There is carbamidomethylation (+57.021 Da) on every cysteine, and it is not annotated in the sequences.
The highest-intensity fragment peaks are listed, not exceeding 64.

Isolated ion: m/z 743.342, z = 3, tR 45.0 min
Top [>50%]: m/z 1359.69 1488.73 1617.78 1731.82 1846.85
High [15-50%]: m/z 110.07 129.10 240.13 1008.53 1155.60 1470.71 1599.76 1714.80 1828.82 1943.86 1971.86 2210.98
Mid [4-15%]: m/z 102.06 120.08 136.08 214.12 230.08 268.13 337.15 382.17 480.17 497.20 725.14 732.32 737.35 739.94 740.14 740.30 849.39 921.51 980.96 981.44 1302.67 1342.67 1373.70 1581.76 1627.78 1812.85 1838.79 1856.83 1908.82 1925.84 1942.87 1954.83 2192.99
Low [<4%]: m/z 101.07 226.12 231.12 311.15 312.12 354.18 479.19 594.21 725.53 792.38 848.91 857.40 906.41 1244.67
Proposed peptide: (-17.03)-QGVNDNEEGFFSARGHRPLD (99%)
Elemental formula: C95H138N30O33; Theoretical neutral mass: 2227.0043 Da; Share of listed intensity explained: 74%; Cleavages seen: 10 of 19; Protein match: Fibrinogen beta chain (FGB, P02675); Species: Homo sapiens; Measured neutral mass: 2227.004 Da; Order not fixed by the main ion series: Q1-V3, A13-D20
Peaks accounted for: 921.51 [y8]; 1008.53 [y9]; 1155.60 [y10]; 1302.67 [y11]; 1359.69 [y12]; 1488.73 [y13]; 1617.78 [y14]; 1731.82 [y15]; 1846.85 [y16]; 980.96 [y17 2+]; 268.13 [b3]; 382.17 [b4]; 497.20 [b5]; 1342.67 [y12-NH3]; 1470.71 [y13-H2O]; 1599.76 [y14-H2O]; 1714.80 [y15-NH3]; 857.40 [y15-H2O 2+]; 1942.87 [y17-H2O]; 1943.86 [y17-NH3]; 479.19 [b5-H2O]; 480.17 [b5-NH3]; 594.21 [b6-NH3]; 240.13 [a3]; 354.18 [a4]; 214.12 [int VN]; 230.08 [int ND]; 101.07 [Q immonium]; 102.06 [E immonium]; 110.07 [H immonium]; 120.08 [F immonium]

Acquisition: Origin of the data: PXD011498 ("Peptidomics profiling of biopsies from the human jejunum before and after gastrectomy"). Derived from Homo sapiens. Recorded for this sample: material: jejunum biopsy tissue; extract: peptides, guanidine HCl homogenate, acetonitrile precipitation, HLB solid phase extraction, reduced and alkylated. These are peptides measured without any protease digest. Tandem mass spectra were obtained on Q Exactive.